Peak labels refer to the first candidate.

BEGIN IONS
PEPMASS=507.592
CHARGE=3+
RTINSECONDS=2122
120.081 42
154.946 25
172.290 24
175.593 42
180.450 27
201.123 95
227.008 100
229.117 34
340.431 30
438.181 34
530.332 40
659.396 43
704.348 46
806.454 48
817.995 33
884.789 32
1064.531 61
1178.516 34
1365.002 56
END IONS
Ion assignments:
  530.332 y4
  659.396 y5 +E
  806.454 y6 +F
  1064.531 y8 +EE
  704.348 y11 2+ +DDI
  229.117 b2 +LD
  201.123 a2
  120.081 imm F
Peptide candidates:
  LDDIEEFENIRK (prob. 0.99)
Bond coverage: 6 of 11
Precursor neutral mass: 1519.754 Da

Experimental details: The material is from Homo sapiens. Experimental condition: material: cell lysate; extract: RNA pulldown eluate (biotinylated pgRNA bait). Proteolysis was carried out with trypsin. How were the spectra acquired? On Orbitrap Exploris 480, using HCD.